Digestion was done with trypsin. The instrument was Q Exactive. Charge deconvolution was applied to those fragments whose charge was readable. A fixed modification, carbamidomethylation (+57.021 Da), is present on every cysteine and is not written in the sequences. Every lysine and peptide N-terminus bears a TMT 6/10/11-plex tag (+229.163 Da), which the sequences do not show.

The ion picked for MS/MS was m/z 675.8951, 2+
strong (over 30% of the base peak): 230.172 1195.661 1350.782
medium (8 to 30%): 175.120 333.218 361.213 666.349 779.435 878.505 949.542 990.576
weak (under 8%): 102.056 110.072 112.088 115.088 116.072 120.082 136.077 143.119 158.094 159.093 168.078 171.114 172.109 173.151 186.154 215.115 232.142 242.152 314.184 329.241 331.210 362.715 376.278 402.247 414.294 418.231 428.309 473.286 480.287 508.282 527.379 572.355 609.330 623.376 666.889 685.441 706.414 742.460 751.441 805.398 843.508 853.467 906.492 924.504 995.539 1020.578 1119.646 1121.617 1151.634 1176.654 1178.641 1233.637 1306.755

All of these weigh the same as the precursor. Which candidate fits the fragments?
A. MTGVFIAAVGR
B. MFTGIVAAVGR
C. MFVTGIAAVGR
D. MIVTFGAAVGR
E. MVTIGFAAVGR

B, which is MFTGIVAAVGR.

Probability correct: 0.99
Assigned peaks:
| m/z | ion |
|---|---|
| 175.120 | y1 |
| 232.142 | y2 |
| 331.210 | y3 |
| 402.247 | y4 |
| 473.286 | y5 |
| 572.355 | y6 |
| 685.441 | y7 |
| 742.460 | y8 |
| 843.508 | y9 |
| 990.576 | y10 |
| 361.213 | b1 |
| 508.282 | b2 |
| 609.330 | b3 |
| 666.349 | b4 |
| 779.435 | b5 |
| 878.505 | b6 |
| 949.542 | b7 |
| 1020.578 | b8 |
| 1119.646 | b9 |
| 158.094 | y1-NH3 |
| 215.115 | y2-NH3 |
| 314.184 | y3-NH3 |
| 333.218 | a1 |
| 480.287 | a2 |
| 751.441 | a5 |
| 666.889 | parent-H2O++ |
| 1350.782 | parent |
| 242.152 | internal VAA |
| 112.088 | Imm-R-NH3 |
| 120.082 | Imm-F |
| 230.172 | whole tag |